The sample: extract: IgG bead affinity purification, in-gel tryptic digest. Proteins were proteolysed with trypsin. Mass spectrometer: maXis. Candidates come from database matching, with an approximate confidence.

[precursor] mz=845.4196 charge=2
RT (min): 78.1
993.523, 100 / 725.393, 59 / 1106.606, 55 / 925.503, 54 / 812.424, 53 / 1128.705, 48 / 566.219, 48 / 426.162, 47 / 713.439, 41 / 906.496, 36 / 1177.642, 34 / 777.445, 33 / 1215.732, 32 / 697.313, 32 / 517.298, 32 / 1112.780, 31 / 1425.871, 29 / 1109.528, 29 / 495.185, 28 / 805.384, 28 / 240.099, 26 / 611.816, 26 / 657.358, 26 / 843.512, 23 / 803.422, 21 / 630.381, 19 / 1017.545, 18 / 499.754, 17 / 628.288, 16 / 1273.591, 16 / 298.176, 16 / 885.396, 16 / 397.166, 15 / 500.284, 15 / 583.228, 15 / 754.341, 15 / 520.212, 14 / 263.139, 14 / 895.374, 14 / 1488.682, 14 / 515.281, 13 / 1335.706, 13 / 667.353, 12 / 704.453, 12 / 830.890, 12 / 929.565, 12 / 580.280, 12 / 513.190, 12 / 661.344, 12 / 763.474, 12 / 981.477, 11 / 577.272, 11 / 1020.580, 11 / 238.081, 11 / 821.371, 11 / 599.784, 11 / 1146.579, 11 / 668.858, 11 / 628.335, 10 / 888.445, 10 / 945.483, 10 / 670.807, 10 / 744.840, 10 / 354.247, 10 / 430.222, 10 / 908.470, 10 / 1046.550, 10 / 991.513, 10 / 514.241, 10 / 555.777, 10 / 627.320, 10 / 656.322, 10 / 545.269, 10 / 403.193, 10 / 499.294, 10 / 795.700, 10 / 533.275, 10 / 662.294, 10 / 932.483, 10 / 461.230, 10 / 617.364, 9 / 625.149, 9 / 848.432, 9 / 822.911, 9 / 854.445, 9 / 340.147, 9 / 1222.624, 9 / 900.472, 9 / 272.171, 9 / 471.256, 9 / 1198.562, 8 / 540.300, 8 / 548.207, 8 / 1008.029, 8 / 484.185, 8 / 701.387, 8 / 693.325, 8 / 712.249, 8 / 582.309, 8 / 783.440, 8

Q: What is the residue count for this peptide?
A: The peptide has 15 residues.

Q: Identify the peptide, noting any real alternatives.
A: [Gln->pyro-Glu]-QQADSALSEFLQEIK - 99%

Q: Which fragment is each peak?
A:
993.52	y8
1106.61	y9
566.22	b6-H2O
426.16	b4
906.50	y7
1177.64	y10
777.45	y6
697.31	b7
517.30	y4
495.19	b5-H2O
240.10	b2
630.38	y5
895.37	b9-H2O
513.19	b5
499.29	y4-H2O